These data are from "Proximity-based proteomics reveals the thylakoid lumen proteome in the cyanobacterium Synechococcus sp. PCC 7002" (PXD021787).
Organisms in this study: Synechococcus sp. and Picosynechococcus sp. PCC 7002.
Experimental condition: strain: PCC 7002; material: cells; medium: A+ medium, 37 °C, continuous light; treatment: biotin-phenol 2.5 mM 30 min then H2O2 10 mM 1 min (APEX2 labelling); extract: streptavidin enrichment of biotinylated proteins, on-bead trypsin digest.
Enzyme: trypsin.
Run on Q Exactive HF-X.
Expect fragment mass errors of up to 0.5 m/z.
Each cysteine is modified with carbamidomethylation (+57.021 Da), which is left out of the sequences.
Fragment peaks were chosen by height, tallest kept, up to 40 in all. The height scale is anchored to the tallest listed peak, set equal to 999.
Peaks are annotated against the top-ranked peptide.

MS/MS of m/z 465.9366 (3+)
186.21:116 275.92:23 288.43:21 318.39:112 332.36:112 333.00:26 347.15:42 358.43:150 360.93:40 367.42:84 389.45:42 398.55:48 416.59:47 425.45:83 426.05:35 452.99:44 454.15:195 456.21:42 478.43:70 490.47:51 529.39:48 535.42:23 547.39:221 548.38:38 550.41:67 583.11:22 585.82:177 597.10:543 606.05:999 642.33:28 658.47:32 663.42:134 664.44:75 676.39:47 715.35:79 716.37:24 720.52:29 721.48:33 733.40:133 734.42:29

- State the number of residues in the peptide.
  Peptide length = 14 residues.

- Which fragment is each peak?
  - y3, 389.45
- y4, 490.47
- y5, 547.39
- y6, 676.39
- y7, 733.40
- y7++, 367.42
- y12++, 606.05
- b2, 186.21
- b6, 550.41
- b7, 663.42
- b7++, 332.36
- b8, 720.52
- b8++, 360.93
- b9++, 425.45
- b10++, 454.15
- y5-H2O, 529.39
- y6-H2O, 658.47
- y7-H2O++, 358.43
- y12-H2O++, 597.10
- b7 iso1, 664.44
- y7 iso1, 734.42

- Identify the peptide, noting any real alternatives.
  1. GKPPIGIGEGTTIR (high, 99%)

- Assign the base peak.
  The peak at m/z 606.05 belongs to y12++, i.e. the last 12 residues (PPIGIGEGTTIR), charge 2+.

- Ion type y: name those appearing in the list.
  y3, y4, y5, y6, y7 and y12.